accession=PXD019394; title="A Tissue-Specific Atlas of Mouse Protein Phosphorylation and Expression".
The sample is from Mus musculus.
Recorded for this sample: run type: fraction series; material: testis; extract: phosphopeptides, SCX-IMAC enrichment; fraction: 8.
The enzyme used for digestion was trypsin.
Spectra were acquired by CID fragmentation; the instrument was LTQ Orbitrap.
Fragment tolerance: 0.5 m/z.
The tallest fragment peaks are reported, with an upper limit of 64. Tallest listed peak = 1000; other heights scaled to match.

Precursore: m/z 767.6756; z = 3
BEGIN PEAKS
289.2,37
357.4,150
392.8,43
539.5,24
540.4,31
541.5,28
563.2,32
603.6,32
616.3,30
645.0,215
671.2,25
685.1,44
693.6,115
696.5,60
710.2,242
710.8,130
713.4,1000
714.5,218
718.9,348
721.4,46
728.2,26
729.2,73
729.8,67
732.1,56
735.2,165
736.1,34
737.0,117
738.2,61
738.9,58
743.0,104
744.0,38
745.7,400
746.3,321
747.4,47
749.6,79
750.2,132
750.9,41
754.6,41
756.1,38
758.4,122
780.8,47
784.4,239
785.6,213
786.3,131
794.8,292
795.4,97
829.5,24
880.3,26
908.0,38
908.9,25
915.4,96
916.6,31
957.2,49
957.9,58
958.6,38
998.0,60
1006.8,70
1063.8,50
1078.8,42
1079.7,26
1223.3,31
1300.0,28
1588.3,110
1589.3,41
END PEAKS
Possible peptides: {"KAYS[Phospho]FC[Carbamidomethyl]GTVEYMAPEVVNR": "60%", "KAYSFC[Carbamidomethyl]GT[Phospho]VEYMAPEVVNR": "35%"}
Measured neutral mass: 2300.005 Da
Interpreted peaks (top candidate): 289.2: y2, 357.4: y6(2+), 392.8: y7(2+), 563.2: b10-98(2+), 616.3: y5, 645.0: b11-98(2+) or y11-18(2+), 693.6: b11(2+), 710.2: b12-98(2+), 713.4: y6, 714.5: y6 iso1, 735.2: parent-98(3+), 745.7: b13-98(2+), 750.2: b12-18(2+), 784.4: y7, 786.3: b13-17(2+) or b13-18(2+), 794.8: b13(2+) or b14-98(2+), 908.0: b15(2+), 915.4: y8, 916.6: y8 iso1, 998.0: b17-18(2+), 1006.8: b17(2+), 1063.8: b18(2+), 1223.3: b10